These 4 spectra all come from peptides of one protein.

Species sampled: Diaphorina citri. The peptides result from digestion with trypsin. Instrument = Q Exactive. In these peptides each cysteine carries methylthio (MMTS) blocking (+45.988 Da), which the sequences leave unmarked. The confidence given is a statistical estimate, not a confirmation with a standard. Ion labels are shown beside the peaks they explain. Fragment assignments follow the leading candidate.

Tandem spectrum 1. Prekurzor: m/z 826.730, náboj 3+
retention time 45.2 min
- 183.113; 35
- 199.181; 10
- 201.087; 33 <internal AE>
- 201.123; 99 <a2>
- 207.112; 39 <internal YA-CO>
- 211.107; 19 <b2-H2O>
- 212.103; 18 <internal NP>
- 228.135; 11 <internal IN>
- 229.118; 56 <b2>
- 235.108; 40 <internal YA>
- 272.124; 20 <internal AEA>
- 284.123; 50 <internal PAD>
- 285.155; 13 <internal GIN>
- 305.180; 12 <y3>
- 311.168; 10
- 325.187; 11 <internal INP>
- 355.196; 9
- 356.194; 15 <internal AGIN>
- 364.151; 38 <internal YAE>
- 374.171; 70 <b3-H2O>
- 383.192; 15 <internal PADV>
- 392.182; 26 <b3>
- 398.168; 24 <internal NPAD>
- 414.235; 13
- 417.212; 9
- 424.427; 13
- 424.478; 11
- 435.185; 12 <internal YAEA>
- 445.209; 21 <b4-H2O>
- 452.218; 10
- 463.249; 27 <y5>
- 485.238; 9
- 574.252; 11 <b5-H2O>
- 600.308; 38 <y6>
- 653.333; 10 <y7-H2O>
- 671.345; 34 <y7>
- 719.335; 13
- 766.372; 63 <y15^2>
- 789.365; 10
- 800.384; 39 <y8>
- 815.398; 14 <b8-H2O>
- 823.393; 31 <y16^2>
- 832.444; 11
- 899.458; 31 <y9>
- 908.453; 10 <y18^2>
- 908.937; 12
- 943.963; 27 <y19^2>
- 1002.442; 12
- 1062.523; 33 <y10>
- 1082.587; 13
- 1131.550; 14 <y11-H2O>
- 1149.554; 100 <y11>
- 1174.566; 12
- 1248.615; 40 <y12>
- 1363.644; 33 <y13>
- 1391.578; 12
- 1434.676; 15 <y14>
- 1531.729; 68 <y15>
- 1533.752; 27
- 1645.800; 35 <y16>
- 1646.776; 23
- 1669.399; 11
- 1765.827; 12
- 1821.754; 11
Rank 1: EVYAEAGINPADVSYVEAHGTGTK (confidence 99%)

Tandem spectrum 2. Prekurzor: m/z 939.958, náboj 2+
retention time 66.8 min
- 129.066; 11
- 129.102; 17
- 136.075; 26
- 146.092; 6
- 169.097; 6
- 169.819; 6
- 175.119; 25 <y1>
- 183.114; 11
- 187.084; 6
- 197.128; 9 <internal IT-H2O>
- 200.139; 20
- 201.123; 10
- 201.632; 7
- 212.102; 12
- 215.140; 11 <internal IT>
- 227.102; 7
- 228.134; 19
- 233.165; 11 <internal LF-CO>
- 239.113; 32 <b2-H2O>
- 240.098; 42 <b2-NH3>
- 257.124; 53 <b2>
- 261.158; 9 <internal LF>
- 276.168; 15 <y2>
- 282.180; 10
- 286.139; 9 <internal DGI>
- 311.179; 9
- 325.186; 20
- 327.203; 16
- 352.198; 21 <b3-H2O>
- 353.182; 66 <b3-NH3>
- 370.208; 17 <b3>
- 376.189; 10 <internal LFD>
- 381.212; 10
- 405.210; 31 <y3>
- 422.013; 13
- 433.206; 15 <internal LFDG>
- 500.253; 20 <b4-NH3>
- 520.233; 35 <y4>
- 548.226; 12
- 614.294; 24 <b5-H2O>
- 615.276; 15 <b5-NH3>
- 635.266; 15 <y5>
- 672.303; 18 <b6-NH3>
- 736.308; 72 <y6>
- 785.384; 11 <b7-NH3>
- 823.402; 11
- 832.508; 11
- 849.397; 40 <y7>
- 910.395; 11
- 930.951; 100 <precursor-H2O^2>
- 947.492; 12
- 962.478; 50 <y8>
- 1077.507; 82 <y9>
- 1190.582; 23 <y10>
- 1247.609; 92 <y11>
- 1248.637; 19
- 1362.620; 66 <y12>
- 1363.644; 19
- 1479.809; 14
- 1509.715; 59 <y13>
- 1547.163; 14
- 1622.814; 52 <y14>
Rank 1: QQLFDGIDLITDDETR (confidence 99%)

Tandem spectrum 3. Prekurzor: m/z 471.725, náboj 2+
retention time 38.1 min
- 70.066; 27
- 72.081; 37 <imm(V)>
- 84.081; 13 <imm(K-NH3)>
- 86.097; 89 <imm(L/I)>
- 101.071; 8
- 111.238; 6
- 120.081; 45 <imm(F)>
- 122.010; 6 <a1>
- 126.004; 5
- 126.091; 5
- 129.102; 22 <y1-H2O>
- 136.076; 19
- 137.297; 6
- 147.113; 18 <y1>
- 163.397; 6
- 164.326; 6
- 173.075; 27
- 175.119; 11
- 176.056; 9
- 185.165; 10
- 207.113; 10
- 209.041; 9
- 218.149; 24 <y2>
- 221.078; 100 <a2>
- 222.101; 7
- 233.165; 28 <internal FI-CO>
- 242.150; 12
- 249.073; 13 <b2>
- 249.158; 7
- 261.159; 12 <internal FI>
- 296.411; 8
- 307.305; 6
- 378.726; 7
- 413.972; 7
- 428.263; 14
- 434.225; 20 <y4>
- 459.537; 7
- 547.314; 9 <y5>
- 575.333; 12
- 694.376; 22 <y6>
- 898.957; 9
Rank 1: CVFITDAK (confidence 99%)

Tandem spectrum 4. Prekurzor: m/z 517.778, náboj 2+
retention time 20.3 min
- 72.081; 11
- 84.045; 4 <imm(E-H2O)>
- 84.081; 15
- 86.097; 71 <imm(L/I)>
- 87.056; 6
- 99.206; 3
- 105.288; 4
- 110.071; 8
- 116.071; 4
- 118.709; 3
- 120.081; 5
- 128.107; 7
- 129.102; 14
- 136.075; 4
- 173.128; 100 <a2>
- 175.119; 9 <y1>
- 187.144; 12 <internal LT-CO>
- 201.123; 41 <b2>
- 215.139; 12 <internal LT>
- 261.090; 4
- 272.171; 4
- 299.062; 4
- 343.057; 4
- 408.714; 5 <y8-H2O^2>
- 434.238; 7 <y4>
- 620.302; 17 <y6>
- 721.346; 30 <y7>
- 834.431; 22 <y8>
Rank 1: SILTGETASR (confidence 99%)

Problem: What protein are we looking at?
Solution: Fatty acid synthase (LOC113465291, A0A3Q0J0F2).